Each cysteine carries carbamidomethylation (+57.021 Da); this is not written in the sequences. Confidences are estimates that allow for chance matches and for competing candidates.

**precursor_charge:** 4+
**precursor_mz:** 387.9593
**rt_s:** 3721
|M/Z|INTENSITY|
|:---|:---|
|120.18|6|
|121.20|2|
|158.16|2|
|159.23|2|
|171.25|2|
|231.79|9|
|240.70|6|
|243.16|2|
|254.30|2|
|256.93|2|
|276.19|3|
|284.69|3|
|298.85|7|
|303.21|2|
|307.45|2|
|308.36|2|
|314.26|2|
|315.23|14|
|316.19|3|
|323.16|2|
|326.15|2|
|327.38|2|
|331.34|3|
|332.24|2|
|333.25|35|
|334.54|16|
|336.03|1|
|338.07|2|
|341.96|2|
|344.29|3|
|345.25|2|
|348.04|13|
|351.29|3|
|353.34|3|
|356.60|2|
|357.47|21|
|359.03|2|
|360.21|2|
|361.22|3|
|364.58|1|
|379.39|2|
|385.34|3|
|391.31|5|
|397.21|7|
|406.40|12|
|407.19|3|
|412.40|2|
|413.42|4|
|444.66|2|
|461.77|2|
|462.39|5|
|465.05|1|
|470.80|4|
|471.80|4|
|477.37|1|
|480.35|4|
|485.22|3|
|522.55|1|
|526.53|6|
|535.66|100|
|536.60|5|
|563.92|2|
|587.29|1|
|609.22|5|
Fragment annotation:
y2 +TR: 276.19
y3 +G: 333.25
y4 +F: 480.35
b3 +TVH: 338.07
b4 +F: 485.22
b7++ +KVL: 413.42
b8++ +D: 470.80
b9++ +E: 535.66
b10+++ +F: 406.40
y3-H2O: 315.23
imm. F: 120.18
First choice: TVHFKVLDEFGTR (confident)
Precursor error: -1.0 ppm; Matched intensity: 49%; Bond coverage: 7 of 12; Protein match: Zona pellucida glycoprotein 1 (ZP1, A0A8V0Z7G6); Neutral mass: 1547.808 Da; Residues whose order the peaks leave open: T1-H3, K5-L7, T12-R13

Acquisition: The sample is from Gallus gallus. Sample conditions: strain: Lohmann Tradition laying hens; material: egg vitelline membrane; time: 28 days storage; treatment: storage at 4 °C. Proteolytic enzyme: trypsin. Run on LTQ Orbitrap Velos. Fragments were measured at unit resolution, so match them within 0.5 m/z.